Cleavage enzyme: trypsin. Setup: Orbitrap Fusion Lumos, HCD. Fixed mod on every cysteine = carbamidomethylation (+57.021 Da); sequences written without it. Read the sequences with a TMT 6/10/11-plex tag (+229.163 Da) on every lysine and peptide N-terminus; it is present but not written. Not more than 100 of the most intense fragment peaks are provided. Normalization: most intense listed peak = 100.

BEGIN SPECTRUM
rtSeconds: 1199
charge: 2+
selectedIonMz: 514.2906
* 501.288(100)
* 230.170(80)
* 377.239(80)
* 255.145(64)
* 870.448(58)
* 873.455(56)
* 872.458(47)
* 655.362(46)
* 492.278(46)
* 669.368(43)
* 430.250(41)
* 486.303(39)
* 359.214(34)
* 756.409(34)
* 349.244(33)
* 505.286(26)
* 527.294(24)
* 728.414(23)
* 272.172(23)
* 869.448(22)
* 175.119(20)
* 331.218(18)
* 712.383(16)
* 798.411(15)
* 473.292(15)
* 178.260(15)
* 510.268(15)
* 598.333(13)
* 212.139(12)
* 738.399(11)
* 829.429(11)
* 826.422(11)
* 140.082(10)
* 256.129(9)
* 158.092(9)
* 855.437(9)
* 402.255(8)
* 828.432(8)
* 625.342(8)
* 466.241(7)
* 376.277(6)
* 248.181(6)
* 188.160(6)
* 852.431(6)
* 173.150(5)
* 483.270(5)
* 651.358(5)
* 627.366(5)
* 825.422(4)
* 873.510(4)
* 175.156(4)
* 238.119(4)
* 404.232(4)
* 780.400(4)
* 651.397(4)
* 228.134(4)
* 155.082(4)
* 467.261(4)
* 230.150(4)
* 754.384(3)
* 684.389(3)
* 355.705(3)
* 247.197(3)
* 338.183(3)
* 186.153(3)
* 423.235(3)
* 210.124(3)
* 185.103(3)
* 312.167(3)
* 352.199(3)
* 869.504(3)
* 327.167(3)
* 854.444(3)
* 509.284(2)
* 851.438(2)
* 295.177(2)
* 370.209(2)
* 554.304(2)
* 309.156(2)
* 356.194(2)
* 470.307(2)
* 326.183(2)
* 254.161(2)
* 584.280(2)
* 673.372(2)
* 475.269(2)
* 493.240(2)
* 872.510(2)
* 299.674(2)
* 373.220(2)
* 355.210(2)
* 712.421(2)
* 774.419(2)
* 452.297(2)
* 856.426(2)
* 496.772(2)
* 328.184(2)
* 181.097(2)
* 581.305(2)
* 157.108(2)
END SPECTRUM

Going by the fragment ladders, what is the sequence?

Taking the precursor at m/z 514.2906 with its charge of 2+, we get a neutral mass of 1026.567 Da.

y ladder (C-terminus first), start = water + proton (19.018):
y1 175.119: +156.101 = R
y2 272.172: +97.053 = P
y3 373.220: +101.048 = T
y5 527.294: +154.074 = a gap, perhaps G + P
y7 669.368: +142.074 = maybe A + A
Remaining mass between the last y ion and MH+: 358.21 = E with the terminal +229.16

b ladder, starting at 1.007 for a proton, read from the N-terminus:
b1 359.214: +358.207 = E with the terminal +229.16
b2 430.250: +71.036 = A
b3 501.288: +71.038 = A
b5 655.362: +154.074 = a gap, perhaps G + P
b6 756.409: +101.047 = T
The gap from the last b ion to the whole peptide (MH+, less water) is 253.15, which corresponds to a gap, perhaps P + R

These steps get as far as EAA[154.074]TPR, leaving the gaps open.

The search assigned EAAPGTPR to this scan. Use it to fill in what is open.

154.074 Da is PG, whose residues add up to 154.074.
Total: 1026.566 Da calculated, 1026.567 Da from the precursor.

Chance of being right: 99%
Ion assignments: 175.119 [y1], 272.172 [y2], 373.220 [y3], 527.294 [y5], 669.368 [y7], 359.214 [b1], 430.250 [b2], 501.288 [b3], 655.362 [b5], 756.409 [b6], 157.108 [y1-H2O], 158.092 [y1-NH3], 254.161 [y2-H2O], 255.145 [y2-NH3], 355.210 [y3-H2O], 356.194 [y3-NH3], 509.284 [y5-H2O], 510.268 [y5-NH3], 581.305 [y6-NH3], 651.358 [y7-H2O], 326.183 [y7-H2O^2], 738.399 [b6-H2O], 331.218 [a1], 402.255 [a2], 473.292 [a3], 627.366 [a5], 728.414 [a6], 505.286 [precursor-H2O^2], 155.082 [int(PG)], 238.119 [int(PGT-H2O)], 256.129 [int(PGT)], 327.167 [int(APGT)], 230.170 [cleaved tag]